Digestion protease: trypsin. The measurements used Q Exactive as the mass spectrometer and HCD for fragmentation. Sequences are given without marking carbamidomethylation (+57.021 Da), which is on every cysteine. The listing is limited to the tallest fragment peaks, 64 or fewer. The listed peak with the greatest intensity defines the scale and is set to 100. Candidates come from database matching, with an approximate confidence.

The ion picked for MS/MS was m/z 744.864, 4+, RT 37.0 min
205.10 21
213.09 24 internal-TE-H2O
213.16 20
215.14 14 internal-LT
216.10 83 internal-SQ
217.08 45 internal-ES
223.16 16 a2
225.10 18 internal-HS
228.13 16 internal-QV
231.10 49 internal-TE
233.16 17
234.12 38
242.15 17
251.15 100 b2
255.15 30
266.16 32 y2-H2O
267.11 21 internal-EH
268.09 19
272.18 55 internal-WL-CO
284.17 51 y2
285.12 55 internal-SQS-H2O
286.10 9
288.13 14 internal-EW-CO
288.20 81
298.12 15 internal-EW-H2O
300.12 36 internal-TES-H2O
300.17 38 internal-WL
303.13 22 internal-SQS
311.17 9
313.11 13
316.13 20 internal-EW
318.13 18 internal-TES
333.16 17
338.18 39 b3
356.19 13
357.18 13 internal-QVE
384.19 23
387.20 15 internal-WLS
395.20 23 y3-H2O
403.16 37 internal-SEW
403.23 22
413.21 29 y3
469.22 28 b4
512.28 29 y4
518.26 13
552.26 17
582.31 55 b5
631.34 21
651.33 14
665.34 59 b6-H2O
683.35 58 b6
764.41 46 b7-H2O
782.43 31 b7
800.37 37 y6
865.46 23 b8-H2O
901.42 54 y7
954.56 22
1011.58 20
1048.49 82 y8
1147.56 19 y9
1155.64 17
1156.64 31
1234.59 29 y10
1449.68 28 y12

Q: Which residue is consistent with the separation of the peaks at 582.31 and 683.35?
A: A residue mass of 101.05, that of threonine (T), matches the observed gap of 101.04.

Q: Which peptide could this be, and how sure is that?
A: LHSMLTVTESEWLSQSVFTCQVEHK
Certainty: 0.99
Other candidates: nothing close
Apparently also in the isolation window: FGQGSGPILLDDLR/2 at m/z 744.40, with b2 205.10, y2 288.20, b3 333.16, y3 403.23, y4 518.26, y5 631.34, y8 954.56, y9 1011.58, y11 1155.64